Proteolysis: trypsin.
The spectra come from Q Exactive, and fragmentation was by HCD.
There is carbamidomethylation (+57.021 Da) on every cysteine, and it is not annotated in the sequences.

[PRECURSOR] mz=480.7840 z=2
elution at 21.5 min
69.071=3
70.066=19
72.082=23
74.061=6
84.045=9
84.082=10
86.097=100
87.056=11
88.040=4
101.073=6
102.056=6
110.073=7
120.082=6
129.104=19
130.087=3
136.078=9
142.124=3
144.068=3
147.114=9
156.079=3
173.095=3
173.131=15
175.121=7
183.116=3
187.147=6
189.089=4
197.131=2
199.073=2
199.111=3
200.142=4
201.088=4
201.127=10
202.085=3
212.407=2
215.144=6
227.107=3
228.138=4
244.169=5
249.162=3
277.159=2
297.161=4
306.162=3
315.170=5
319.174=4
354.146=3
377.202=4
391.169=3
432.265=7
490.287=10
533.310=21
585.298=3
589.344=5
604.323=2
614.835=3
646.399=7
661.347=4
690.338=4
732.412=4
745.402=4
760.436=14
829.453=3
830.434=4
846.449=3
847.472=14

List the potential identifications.
  ISNLTISGR 99%

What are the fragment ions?
imm(L/I) 86.097
y5 533.310
a2 173.131
y8 847.472
y7 760.436
imm(N) 87.056
b2 201.127
y1 175.121
y6 646.399
y4 432.265
imm(T) 74.061
b3 315.170
int NL-CO 200.142
int NL 228.138
y3 319.174
y8-NH3 830.434
b3-H2O 297.161
int SN 202.085
b2-H2O 183.116
y8-H2O 829.453

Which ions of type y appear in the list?
y1, y3, y4, y5, y6, y7 and y8.

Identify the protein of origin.
Importin subunit alpha-3 (KPNA4, O00629), residues 392 to 400; number of other genes with the same peptide: 1.

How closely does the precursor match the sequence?
Since the calculated m/z is 480.7773, the error works out to +14.0 ppm.

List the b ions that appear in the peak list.
b2 and b3.